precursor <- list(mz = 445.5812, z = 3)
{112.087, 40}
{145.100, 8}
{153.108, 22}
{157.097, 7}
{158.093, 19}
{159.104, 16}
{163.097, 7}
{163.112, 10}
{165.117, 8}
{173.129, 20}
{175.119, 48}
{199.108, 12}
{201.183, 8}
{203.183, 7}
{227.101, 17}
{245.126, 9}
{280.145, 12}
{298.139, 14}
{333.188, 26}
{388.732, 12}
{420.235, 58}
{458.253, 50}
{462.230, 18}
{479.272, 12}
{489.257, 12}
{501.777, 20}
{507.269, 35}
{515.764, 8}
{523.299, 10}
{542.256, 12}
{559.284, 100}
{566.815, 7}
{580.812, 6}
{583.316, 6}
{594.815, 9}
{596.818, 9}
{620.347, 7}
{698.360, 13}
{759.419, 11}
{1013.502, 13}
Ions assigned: y1 at 175.119; y3 at 333.188; y4 at 462.230; y5 at 559.284; y5 2+ at 280.145; y8 2+ at 458.253; b1 at 420.235; b2 at 507.269; b3 at 620.347; b4 2+ at 388.732; b6 2+ at 501.777; b8 2+ at 580.812; y1-NH3 at 158.093; y2-NH3 at 245.126; y5-NH3 at 542.256; y6-NH3 at 698.360; b2-H2O at 489.257; b4-NH3 at 759.419; a2 at 479.272; internal PE-CO at 199.108; internal PE at 227.101; internal PEA at 298.139; imm(R-NH3) at 112.087
Ranking: {"[+304.2054]-DSLRPEASR": "99%"}
PTMs: an iTRAQ 8-plex tag on the N-terminus | Chemical formula: C48[13C]7H95N18[15N]O19 | Monoisotopic mass: 1333.7257 Da | Bonds covered: 7 of 8 | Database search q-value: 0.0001

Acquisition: Sample origin: Capra hircus. Sample conditions: strain: Anhui white goat; material: ovary; itraq mix: prepubertal and pubertal ovaries. Digested with trypsin. Instrument used: Q Exactive HF.